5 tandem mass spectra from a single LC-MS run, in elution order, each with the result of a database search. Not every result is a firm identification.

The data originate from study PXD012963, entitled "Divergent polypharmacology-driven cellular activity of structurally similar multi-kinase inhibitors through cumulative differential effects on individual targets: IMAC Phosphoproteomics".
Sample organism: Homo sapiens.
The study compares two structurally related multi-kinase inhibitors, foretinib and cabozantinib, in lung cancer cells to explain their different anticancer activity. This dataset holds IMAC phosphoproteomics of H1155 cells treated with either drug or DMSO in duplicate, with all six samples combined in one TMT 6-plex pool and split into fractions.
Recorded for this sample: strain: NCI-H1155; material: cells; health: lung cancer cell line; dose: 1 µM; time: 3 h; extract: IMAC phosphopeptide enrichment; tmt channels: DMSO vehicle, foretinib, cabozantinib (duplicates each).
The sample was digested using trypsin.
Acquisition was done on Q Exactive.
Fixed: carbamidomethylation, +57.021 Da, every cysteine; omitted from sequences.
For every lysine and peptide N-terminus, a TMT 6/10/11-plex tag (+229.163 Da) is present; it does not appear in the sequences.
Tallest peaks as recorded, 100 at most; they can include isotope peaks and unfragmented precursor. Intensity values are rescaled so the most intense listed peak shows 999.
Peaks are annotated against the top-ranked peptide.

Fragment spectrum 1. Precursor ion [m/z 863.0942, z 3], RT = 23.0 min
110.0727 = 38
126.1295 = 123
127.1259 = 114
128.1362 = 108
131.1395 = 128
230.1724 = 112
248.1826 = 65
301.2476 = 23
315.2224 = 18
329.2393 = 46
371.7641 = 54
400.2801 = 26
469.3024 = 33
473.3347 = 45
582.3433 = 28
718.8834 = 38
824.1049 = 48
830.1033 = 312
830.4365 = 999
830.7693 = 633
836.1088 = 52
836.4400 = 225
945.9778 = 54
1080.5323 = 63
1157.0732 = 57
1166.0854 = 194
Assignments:
ion	m/z
H immonium	110.0727
reporter ion	126.1295
reporter ion	127.1259
reporter ion	128.1362
reporter ion	131.1395
whole tag	230.1724
a1	301.2476
y3++	315.2224
b1	329.2393
y4++	371.7641
b2	400.2801
b3-H3PO4	469.3024
y7++	582.3433
y10++	718.8834
precursor-H3PO4+++	830.1033
precursor-H3PO4+++ iso1	830.4365
precursor-H3PO4+++ iso2	830.7693
b6-H3PO4	836.4400
y14++	945.9778
y17-H3PO4++	1080.5323
Matches:
1. VAS(ph)ETHSEGSEYEELPKR isolated at M+1 [more likely than not]
2. VASETHS(ph)EGSEYEELPKR isolated at M+1 [less likely]
The peaks do not settle the modification site.
Protein: Protein PRRC2B (PRRC2B, Q5JSZ5)
Protein's organism: Homo sapiens
Precursor neutral mass: 2586.261 Da (M+1 peak)

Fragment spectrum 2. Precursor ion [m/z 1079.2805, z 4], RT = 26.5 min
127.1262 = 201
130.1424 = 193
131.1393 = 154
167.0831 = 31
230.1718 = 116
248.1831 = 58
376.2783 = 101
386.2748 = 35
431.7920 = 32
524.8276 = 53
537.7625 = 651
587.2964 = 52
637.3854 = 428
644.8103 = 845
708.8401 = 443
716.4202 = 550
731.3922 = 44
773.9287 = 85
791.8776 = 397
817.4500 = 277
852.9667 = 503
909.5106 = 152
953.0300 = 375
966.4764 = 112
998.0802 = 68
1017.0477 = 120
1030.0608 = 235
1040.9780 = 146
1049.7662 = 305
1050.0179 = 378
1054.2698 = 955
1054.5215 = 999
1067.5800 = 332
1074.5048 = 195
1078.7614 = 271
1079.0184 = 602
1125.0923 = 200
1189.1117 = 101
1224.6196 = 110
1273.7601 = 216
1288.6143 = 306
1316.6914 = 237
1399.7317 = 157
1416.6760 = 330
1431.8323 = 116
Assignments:
ion	m/z
reporter ion	127.1262
reporter ion	130.1424
reporter ion	131.1393
whole tag	230.1718
y1	376.2783
b1	386.2748
y3++	431.7920
y5++	524.8276
b7++	537.7625
b8++	587.2964
y7++	637.3854
b9++	644.8103
b10++	708.8401
y9++	716.4202
b4	731.3922
y10++	773.9287
b12-H3PO4++	791.8776
y11++	817.4500
y12++	852.9667
y13++	909.5106
y14++	953.0300
y15++	1017.0477
b17-H3PO4++	1040.9780
y16++	1067.5800
b7	1074.5048
y17++	1125.0923
y18++	1189.1117
y7	1273.7601
b9	1288.6143
y21++	1316.6914
y23-H3PO4++	1399.7317
b10	1416.6760
y9	1431.8323
Matches:
1. REESPMDVDQPS(ph)PSAQDTQSIASDGTPQGEKEK isolated at M+2 [highly likely]
Molecular formula: C167[13C]12H291N45[15N]3O70PS
Protein: E3 ubiquitin-protein ligase HUWE1 (HUWE1, Q7Z6Z7)
Protein's organism: Homo sapiens
Precursor neutral mass: 4313.093 Da (M+2 peak)
Residues the ladder does not order: E2-S4, P5-D7, P11-S12, P13-A15, G25-T26, P27-Q28, G29-E30, K31-E32

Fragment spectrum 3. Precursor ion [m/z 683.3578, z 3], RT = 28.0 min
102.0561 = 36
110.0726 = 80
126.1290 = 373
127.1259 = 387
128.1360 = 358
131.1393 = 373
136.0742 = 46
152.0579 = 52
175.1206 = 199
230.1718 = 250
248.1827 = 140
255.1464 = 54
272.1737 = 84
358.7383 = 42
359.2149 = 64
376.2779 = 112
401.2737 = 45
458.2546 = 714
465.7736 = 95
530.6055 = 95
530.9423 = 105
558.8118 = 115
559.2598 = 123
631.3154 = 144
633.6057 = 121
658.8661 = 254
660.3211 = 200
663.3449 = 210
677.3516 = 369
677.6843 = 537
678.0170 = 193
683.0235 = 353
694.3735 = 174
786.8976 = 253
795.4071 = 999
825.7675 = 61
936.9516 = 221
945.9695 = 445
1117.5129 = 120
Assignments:
ion	m/z
E immonium	102.0561
reporter ion	126.1290
reporter ion	127.1259
reporter ion	128.1360
reporter ion	131.1393
y1	175.1206
whole tag	230.1718
y2-NH3	255.1464
y2	272.1737
b1	359.2149
y3	458.2546
y5++	465.7736
y7++	558.8118
b7++	559.2598
b3	660.3211
precursor-NH3+++	677.3516
precursor-NH3+++ iso1	677.6843
precursor-NH3+++ iso2	678.0170
precursor+++	683.0235
y9++	694.3735
b9-NH3++	786.8976
b9++	795.4071
b7	1117.5129
Matches:
1. EWDRDADKDWPR isolated at M+1 [highly likely]
Molecular formula: C85[13C]8H137N23[15N]2O27
Protein: Zinc finger CCCH domain-containing protein 13 (ZC3H13, Q5T200)
Protein's organism: Homo sapiens
Precursor neutral mass: 2047.052 Da (M+1 peak)
Residues the ladder does not order: W2-D3, R4-D5, A6-D7, K8-D9

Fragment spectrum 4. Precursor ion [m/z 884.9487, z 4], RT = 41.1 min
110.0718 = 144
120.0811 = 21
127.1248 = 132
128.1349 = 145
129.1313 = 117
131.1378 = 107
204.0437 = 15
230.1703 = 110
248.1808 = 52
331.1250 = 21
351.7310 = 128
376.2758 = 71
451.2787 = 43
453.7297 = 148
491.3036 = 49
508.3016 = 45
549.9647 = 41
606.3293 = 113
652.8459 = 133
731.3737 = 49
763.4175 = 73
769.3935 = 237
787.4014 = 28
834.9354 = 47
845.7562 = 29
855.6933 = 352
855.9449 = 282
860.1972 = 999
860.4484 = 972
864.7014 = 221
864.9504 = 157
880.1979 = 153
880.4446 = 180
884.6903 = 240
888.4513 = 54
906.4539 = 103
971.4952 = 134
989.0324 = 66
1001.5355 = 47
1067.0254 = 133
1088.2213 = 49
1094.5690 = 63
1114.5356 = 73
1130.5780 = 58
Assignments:
ion	m/z
F immonium	120.0811
reporter ion	127.1248
reporter ion	128.1349
reporter ion	129.1313
reporter ion	131.1378
whole tag	230.1703
b2++	351.7310
b4++	451.2787
b5++	508.3016
b8++	652.8459
y7	787.4014
precursor-NH3++++	880.1979
precursor-NH3++++ iso1	880.4446
y8	888.4513
y15++	989.0324
y9	1001.5355
y10	1130.5780
Matches:
1. KDAQNSSDSS(ph)FEKNVEITEQLANGR isolated at M+2 [about even]
2. KDAQNSSDS(ph)SFEKNVEITEQLANGR isolated at M+2 [less likely]
3. KDAQNSS(ph)DSSFEKNVEITEQLANGR isolated at M+2 [less likely]
The peaks do not settle the modification site.
Protein: ATPase family AAA domain-containing protein 2 (ATAD2, Q6PL18)
Protein's organism: Homo sapiens
Precursor neutral mass: 3535.766 Da (M+2 peak)

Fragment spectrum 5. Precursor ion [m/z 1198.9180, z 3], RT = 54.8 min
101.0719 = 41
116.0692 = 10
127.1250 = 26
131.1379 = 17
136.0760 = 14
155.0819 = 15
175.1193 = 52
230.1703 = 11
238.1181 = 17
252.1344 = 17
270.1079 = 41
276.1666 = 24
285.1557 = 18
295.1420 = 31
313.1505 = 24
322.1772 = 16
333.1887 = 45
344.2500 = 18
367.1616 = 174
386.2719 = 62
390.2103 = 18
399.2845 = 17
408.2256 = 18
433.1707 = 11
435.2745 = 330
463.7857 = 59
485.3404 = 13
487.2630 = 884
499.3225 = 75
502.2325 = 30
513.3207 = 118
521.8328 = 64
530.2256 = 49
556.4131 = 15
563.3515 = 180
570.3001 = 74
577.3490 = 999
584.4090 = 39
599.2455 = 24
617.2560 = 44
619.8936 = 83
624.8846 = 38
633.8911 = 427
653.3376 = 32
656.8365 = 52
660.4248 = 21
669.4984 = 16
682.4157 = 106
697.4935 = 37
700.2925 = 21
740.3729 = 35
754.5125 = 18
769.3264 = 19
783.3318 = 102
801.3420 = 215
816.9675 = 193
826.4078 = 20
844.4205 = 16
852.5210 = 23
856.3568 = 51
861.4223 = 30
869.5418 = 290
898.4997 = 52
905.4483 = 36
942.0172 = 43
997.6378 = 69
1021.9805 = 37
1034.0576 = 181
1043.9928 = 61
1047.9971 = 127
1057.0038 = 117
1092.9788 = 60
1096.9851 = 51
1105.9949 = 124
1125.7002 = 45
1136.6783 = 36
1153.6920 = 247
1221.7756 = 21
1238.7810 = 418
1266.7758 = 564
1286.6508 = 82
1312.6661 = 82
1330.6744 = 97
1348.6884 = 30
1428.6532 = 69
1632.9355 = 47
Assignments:
ion	m/z
Q immonium	101.0719
reporter ion	127.1250
reporter ion	131.1379
Y immonium	136.0760
internal PG	155.0819
y1	175.1193
whole tag	230.1703
internal PPG	252.1344
internal PGD	270.1079
y2	276.1666
internal GVQ	285.1557
internal PGGT	313.1505
y3	333.1887
internal PPGD	367.1616
b1	386.2719
y4	390.2103
internal PGDY	433.1707
b6++	435.2745
b7++	463.7857
b2	485.3404
y5	487.2630
b8++	513.3207
internal PPGDY	530.2256
a3	556.4131
y6-H3PO4	570.3001
b9++	577.3490
b3	584.4090
internal PPGDYS	617.2560
b10-H2O++	624.8846
b10++	633.8911
a4	669.4984
b11++	682.4157
b4	697.4935
b5	754.5125
y7	769.3264
b14++	816.9675
b6-NH3	852.5210
y8	856.3568
b6	869.5418
b15++	898.4997
y9-H3PO4	905.4483
b16++	942.0172
b18-H3PO4++	1034.0576
a9	1125.7002
b9	1153.6920
a10	1238.7810
b10	1266.7758
b23-H2O++	1286.6508
y14-H3PO4	1330.6744
y14	1428.6532
b14	1632.9355
Matches:
1. RVVLGDGVQLPPGDYSTT(ph)PGGTLFSTT(ph)PGGTR isolated at M+2 [highly likely]
2. RVVLGDGVQLPPGDYST(ph)TPGGTLFSTT(ph)PGGTR isolated at M+2 [less likely]
The peaks do not settle the modification site.
Molecular formula: C148[13C]4H245N40[15N]O55P2
Protein: Eukaryotic translation initiation factor 4E-binding protein 1 (EIF4EBP1, Q13541)
Protein's organism: Homo sapiens
Precursor neutral mass: 3593.732 Da (M+2 peak)
Residues the ladder does not order: P12-D14, T17-T18, P19-F24, T26-T27